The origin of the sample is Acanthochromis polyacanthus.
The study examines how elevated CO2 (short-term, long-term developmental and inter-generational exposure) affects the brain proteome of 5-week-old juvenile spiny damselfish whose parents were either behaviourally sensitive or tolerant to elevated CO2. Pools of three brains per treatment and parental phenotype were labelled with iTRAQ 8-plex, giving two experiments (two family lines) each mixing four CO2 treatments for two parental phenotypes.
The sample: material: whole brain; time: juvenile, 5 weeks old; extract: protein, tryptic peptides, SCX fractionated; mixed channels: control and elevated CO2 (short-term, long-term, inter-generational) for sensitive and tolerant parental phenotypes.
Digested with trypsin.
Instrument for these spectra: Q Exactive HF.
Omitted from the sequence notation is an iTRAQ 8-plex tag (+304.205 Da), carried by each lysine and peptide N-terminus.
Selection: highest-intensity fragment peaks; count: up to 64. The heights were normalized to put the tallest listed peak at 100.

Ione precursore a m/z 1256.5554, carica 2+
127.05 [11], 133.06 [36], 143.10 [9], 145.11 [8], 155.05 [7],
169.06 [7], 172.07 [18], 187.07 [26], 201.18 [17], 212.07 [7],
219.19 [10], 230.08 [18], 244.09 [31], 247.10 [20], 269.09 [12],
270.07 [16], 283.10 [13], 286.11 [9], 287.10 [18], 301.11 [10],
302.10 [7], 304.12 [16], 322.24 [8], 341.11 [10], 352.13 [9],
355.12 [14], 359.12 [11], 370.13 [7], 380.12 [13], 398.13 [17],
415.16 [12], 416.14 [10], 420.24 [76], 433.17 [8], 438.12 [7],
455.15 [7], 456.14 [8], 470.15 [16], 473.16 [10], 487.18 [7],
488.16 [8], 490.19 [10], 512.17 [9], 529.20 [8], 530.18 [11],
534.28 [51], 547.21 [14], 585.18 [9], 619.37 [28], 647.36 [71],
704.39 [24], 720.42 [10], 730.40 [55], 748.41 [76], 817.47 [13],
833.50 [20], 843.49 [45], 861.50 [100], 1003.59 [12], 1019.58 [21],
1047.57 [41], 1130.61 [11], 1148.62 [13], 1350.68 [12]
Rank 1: DNLTLWTSDQQDDEGGEGNN (confident)
Formula: C95[13C]7H154N29[15N]O44
Precursor error: +0.9 ppm
Backbone bonds with an ion: 14 of 19
Neutral mass: 2511.096 Da
Fragment ions:
ion	m/z
y1	133.06
y2	247.10
y3	304.12
y4	433.17
y5	490.19
y6	547.21
b1	420.24
b2	534.28
b3	647.36
b4	748.41
b5	861.50
b6	1047.57
b7	1148.62
b9	1350.68
y2-NH3	230.08
y3-H2O	286.11
y3-NH3	287.10
y4-H2O	415.16
y4-NH3	416.14
y5-NH3	473.16
y6-H2O	529.20
y6-NH3	530.18
b4-H2O	730.40
b5-H2O	843.49
b7-H2O	1130.61
a3	619.37
a4	720.42
a5	833.50
a6	1019.58
internal-EG-H2O	169.06
internal-GN	172.07
internal-EG	187.07
internal-DQ	244.09
internal-EGN-H2O	283.10
internal-EGN	301.11
internal-DEG	302.10
internal-QDD	359.12
internal-DQQD	487.18
internal-QDDE	488.16